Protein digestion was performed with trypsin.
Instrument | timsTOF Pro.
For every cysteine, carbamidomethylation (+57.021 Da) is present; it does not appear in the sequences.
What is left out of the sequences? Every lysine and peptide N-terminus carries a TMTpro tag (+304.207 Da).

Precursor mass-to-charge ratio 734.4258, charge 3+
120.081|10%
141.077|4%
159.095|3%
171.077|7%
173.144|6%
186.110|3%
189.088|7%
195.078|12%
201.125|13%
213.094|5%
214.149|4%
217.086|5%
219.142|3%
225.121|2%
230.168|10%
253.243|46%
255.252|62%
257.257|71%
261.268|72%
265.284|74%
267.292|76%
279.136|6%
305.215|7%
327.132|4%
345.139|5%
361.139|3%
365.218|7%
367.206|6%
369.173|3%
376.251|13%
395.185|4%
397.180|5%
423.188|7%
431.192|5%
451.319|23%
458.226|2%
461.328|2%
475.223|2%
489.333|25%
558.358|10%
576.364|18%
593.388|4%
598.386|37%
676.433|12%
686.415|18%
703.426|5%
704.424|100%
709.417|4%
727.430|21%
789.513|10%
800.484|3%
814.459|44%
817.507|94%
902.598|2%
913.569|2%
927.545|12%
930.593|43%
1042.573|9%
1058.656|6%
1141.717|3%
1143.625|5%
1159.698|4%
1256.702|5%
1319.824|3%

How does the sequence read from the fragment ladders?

A precursor at m/z 734.4258 with charge 3+ means a neutral mass of 2200.256 Da.

Reading the y ions from the C-terminus, with water plus a proton (19.018) as the start:
y1 451.319: +432.301 = K(+304.21)
y2 598.386: +147.067 = F
y3 727.430: +129.044 = E
y4 814.459: +87.029 = S
y5 927.545: +113.086 = L/I
y6 1042.573: +115.028 = D
y7 1143.625: +101.052 = T
MH+ exceeds the last y ion by 1057.64, corresponding to a stretch of undetermined residues

b ions, from the N-terminus, starting at a proton (1.007):
b1 376.251: +375.244 = A with the terminal +304.21
b2 489.333: +113.082 = L/I
b3 576.364: +87.031 = S
b4 704.424: +128.060 = Q
b5 817.507: +113.083 = L/I
b6 930.593: +113.086 = L/I
b7 1058.656: +128.063 = Q
b8 1159.698: +101.042 = T

AISQLLQTDLSEFK, calculated mass 2200.260 Da, is the peptide that was matched. Telling L from I takes more than these masses.

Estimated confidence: 99%
Peak annotations: y1 at 451.32, y2 at 598.39, y3 at 727.43, y4 at 814.46, y5 at 927.55, y6 at 1042.57, y7 at 1143.63, b1 at 376.25, b2 at 489.33, b3 at 576.36, b4 at 704.42, b5 at 817.51, b6 at 930.59, b7 at 1058.66, b8 at 1159.70, y3-18 at 709.42, b3-18 at 558.36, b4-18 at 686.42, b5-17 at 800.48, b6-17 at 913.57, a4 at 676.43, a5 at 789.51, a6 at 902.60, IS internal at 201.13, QTD-18 internal at 327.13, QTD internal at 345.14, LQTD internal at 458.23, immonium F at 120.08, tag ion at 305.22